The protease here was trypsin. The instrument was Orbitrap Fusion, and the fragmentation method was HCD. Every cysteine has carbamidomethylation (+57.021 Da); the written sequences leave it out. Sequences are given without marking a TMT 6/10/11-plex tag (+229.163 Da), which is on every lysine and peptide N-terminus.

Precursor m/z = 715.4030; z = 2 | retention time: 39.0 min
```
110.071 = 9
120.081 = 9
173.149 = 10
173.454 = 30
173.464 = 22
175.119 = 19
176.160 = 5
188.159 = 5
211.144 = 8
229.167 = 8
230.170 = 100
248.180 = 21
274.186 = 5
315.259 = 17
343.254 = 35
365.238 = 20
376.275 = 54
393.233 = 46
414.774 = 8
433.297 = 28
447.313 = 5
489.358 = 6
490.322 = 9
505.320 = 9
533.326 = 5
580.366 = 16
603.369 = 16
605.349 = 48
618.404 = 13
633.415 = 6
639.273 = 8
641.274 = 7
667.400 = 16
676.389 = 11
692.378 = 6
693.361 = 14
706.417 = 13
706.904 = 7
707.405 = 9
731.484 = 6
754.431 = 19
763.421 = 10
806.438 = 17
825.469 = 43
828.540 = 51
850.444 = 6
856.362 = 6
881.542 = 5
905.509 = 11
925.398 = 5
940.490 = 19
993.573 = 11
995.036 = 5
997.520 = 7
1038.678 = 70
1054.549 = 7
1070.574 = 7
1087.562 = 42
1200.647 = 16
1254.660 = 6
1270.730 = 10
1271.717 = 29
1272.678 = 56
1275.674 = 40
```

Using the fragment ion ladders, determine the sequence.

At charge 2+, a precursor m/z of 715.4030 gives a neutral mass of 1428.791 Da.

For the y series, read from the C-terminus and start from water plus a proton (19.018):
y1 376.275: +357.257 = K(+229.16)
y2 433.297: +57.022 = G
y3 580.366: +147.069 = F
y4 667.400: +87.034 = S
y5 754.431: +87.031 = S
y6 825.469: +71.038 = A
y7 940.490: +115.021 = D
y8 1087.562: +147.072 = F
End of the y ladder to MH+: 342.24 = L/I with the terminal +229.16

b series | from N-terminus | start H+ (1.007):
b1 343.254: +342.247 = L/I with the terminal +229.16
b2 490.322: +147.068 = F
b3 605.349: +115.027 = D
b4 676.389: +71.040 = A
b5 763.421: +87.032 = S
b6 850.444: +87.023 = S
b7 997.520: +147.076 = F
b8 1054.549: +57.029 = G
From the last b ion up to MH+ less water: 357.24 = K(+229.16)

The peptide assignment is LFDASSFGK, for which the calculated mass is 1428.802 Da. Caveat: nothing in these steps tells L from I.

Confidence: highly likely
Peak annotations: 120.081: immonium F | 230.170: intact tag | 315.259: a1 | 343.254: b1 | 376.275: y1 | 433.297: y2 | 490.322: b2 | 580.366: y3 | 605.349: b3 | 667.400: y4 | 676.389: b4 | 754.431: y5 | 763.421: b5 | 825.469: y6 | 850.444: b6 | 940.490: y7 | 997.520: b7 | 1054.549: b8 | 1087.562: y8